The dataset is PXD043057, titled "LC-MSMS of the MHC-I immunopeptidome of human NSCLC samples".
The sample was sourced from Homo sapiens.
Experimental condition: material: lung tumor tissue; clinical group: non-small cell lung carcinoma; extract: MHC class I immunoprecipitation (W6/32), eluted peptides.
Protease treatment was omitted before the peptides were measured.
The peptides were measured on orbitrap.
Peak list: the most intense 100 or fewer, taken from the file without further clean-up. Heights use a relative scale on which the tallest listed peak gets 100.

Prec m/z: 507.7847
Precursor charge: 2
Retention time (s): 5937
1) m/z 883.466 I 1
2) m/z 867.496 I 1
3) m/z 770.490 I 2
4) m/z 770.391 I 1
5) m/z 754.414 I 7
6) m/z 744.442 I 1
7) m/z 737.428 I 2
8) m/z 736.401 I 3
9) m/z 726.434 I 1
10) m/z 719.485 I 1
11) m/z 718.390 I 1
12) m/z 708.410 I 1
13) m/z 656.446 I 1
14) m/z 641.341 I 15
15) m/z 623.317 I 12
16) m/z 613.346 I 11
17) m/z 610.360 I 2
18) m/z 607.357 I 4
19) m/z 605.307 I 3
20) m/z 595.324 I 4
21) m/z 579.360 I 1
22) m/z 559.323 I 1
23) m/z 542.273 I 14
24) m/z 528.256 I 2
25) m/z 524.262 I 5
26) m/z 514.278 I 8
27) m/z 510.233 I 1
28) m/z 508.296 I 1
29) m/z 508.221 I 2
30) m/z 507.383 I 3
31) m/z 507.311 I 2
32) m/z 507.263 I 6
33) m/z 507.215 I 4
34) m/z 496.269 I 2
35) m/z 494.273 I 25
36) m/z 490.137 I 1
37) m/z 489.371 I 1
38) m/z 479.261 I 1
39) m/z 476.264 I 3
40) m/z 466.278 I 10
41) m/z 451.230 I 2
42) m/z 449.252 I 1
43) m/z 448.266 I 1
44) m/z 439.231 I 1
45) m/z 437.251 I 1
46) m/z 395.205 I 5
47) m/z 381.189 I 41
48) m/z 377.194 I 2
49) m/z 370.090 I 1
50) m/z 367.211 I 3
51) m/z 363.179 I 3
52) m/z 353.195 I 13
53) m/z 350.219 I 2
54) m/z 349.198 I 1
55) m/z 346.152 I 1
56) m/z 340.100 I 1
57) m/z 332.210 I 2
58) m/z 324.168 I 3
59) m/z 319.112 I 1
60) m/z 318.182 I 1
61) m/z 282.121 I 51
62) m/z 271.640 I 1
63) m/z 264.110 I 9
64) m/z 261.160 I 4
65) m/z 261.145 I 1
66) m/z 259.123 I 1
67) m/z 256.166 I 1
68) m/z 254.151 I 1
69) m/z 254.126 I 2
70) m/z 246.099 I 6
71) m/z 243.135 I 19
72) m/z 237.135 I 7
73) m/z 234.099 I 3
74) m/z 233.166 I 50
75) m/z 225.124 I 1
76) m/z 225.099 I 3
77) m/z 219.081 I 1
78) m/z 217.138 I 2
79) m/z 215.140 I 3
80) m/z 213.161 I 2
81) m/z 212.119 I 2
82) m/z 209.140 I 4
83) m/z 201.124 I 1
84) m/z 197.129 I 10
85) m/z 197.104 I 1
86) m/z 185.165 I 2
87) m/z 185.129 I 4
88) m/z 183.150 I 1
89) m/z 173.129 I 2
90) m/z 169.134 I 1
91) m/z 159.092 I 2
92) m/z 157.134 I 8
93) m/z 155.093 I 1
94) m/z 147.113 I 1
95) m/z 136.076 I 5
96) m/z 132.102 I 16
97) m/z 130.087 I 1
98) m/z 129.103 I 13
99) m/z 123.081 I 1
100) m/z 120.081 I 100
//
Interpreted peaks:
132.102 y1 +L
261.145 y2 +E
610.360 y5 +HVI
349.198 y6^2+ +S
867.496 y8 +IG
261.160 b2 +FI
318.182 b3 +G
542.273 b5 +SH
271.640 b5^2+
641.341 b6 +V
883.466 b8 +IE
243.135 y2-H2O
524.262 b5-H2O
233.166 a2
514.278 a5
613.346 a6
185.165 int(VI-CO)
197.104 int(SH-CO)
209.140 int(HV-CO)
213.161 int(VI)
225.099 int(SH)
237.135 int(HV)
264.110 int(GSH-H2O)
282.121 int(GSH)
324.168 int(SHV)
350.219 int(HVI)
381.189 int(GSHV)
395.205 int(IGSH)
437.251 int(SHVI)
479.261 int(HVIE)
120.081 imm(F)
ID: FIGSHVIEL
Est. probability: 99%
Other candidates: none in contention
Elemental formula: C48H75N11O13 | Theoretical neutral mass: 1013.5546 Da | Precursor error: +0.3 ppm | Backbone bonds with an ion: 8 of 8 | Species: Homo sapiens | Measured neutral mass: 1013.555 Da | Order not shown by the fragments: none